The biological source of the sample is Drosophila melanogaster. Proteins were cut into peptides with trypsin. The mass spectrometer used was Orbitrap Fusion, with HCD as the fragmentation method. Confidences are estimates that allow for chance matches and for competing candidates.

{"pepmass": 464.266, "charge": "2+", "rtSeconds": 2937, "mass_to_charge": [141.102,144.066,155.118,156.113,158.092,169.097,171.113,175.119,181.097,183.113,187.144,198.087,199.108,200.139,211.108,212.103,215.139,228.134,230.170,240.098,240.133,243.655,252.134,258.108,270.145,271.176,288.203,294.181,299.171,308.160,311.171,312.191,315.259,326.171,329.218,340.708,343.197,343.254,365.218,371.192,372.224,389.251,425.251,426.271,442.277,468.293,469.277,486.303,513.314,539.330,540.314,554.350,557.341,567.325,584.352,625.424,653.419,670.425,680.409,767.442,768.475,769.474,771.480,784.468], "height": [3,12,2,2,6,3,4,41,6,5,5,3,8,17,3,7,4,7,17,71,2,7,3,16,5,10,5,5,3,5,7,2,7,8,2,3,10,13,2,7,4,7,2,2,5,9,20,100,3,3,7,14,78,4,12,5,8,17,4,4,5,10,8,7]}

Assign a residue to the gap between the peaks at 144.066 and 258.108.
Peak-to-peak difference 114.042; matches asparagine (N), residue mass 114.043.

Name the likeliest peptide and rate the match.
1. (ac)-TNLAPTIR - 99%

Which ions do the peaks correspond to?
141.10 -> AP-28 internal, 144.07 -> b1, 158.09 -> y1-17, 169.10 -> AP internal, 171.11 -> PT-28 internal, 175.12 -> y1, 181.10 -> PT-18 internal, 187.14 -> TI-28 internal, 199.11 -> PT internal, 200.14 -> NL-28 internal, 215.14 -> TI internal, 228.13 -> NL internal, 240.10 -> b2-18, 243.66 -> y4(2+), 252.13 -> APT-18 internal, 258.11 -> b2, 270.15 -> APT internal, 271.18 -> y2-17, 288.20 -> y2, 294.18 -> PTI-18 internal, 299.17 -> NLA internal, 312.19 -> PTI internal, 343.20 -> a3, 371.19 -> b3, 372.22 -> y3-17, 389.25 -> y3, 468.29 -> y4-18, 469.28 -> y4-17, 486.30 -> y4, 539.33 -> y5-18, 540.31 -> y5-17, 557.34 -> y5, 670.43 -> y6, 767.44 -> y7-17, 784.47 -> y7

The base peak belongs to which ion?
Assignment for m/z 486.303: y4, i.e. the last 4 residues (PTIR), charge 1+.

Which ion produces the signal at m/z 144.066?
mz=144.066; ion=b1; description=the first residue (T), charge 1+